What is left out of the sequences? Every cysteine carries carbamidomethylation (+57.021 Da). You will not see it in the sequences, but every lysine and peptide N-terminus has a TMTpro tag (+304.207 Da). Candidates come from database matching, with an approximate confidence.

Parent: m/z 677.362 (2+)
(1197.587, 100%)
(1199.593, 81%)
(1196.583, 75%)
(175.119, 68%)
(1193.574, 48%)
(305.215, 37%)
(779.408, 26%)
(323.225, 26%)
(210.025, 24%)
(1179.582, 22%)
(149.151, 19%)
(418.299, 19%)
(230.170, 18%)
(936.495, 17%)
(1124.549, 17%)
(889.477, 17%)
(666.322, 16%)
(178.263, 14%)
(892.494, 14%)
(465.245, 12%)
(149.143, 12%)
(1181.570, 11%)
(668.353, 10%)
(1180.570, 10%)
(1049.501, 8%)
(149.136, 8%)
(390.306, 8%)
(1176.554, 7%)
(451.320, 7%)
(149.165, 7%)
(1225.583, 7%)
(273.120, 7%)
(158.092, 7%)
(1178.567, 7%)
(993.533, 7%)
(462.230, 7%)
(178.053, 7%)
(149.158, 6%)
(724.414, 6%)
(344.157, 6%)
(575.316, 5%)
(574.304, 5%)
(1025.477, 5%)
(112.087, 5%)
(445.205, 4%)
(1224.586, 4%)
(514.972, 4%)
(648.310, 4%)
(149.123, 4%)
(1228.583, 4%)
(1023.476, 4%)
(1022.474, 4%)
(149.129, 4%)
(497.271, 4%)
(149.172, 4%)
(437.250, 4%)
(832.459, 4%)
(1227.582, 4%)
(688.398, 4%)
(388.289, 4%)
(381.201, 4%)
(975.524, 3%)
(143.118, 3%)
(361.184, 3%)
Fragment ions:
ion	m/z
y1+ +R	175.119
y3+ +AD	361.184
y4+ +T	462.230
y5+ +L	575.316
y6+ +L	688.398
y8+ +GS	832.459
y9+ +G	889.477
b1+ +C	465.245
b4+ +GGS	666.322
b5+ +L	779.408
b6+ +L	892.494
b7+ +T	993.533
y1-NH3+	158.092
y2-NH3+	273.120
y3-NH3+	344.157
y4-NH3+	445.205
b4-H2O+	648.310
b7-H2O+	975.524
a1+	437.250
parent-H2O++	668.353
R-NH3 immonium	112.087
whole tag	305.215
ID: CGGSLLTADR
Match probability: 99%
Close rivals: none close
PTMs: only the fixed ones; Chemical formula: C49[13C]7H97N15[15N]2O19S; Calculated mass: 1352.7043 Da; Matched intensity: 29%; Cleavages seen: 7 of 9; Organism: Mus musculus; Observed mass: 1352.709 Da; Residues whose order the peaks leave open: G3-S4, A8-D9

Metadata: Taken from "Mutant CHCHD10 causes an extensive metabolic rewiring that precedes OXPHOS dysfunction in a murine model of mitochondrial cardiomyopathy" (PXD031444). The origin of the sample is Mus musculus. Sample conditions: material: heart. Enzyme used for proteolysis: trypsin. Instrument: Orbitrap Fusion Lumos (fragmentation by HCD).